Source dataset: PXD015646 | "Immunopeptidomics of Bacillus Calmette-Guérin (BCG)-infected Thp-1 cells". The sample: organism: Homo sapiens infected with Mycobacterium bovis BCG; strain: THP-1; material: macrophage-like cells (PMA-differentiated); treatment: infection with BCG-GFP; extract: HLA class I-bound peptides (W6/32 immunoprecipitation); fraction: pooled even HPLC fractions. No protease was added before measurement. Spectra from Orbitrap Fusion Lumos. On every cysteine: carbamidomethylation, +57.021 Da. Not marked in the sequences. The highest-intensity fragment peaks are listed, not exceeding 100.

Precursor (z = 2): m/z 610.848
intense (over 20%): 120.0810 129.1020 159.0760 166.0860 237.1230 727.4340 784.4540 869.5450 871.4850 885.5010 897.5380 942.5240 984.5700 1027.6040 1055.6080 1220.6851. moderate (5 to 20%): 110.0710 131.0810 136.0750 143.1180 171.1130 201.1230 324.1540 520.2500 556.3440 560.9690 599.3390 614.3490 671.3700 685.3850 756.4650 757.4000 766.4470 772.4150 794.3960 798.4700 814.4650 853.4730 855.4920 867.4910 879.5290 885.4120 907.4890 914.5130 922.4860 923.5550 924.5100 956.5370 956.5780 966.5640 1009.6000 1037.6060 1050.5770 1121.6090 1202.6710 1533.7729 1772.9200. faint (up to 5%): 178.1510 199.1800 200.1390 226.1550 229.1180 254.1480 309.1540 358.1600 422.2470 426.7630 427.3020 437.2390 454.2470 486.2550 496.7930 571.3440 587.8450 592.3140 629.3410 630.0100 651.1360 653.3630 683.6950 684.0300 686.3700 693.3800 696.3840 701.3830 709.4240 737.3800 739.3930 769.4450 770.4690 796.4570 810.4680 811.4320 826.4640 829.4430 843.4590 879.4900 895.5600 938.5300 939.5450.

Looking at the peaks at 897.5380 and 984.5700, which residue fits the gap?
The spacing comes out at 87.0320. That corresponds to serine (S), residue mass 87.0320.

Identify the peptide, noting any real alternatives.
* VAKKEDLISAF - 0.99

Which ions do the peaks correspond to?
120.0810 is imm F, 131.0810 is internal-SA-CO, 143.1180 is a2, 159.0760 is internal-SA, 166.0860 is y1, 171.1130 is b2, 200.1390 is internal-AK, 201.1230 is internal-IS, 229.1180 is internal-DL, 237.1230 is y2, 324.1540 is y3, 358.1600 is internal-EDL, 427.3020 is b4, 437.2390 is y4, 486.2550 is internal-KEDL, 556.3440 is b5, 653.3630 is b6-H2O, 671.3700 is b6, 756.4650 is a7, 766.4470 is b7-H2O, 784.4540 is b7, 794.3960 is y7, 869.5450 is a8, 879.5290 is b8-H2O, 897.5380 is b8, 922.4860 is y8, 956.5780 is a9, 966.5640 is b9-H2O, 984.5700 is b9, 1037.6060 is b10-H2O, 1050.5770 is y9, 1055.6080 is b10, 1121.6090 is y10, 1220.6851 is precursor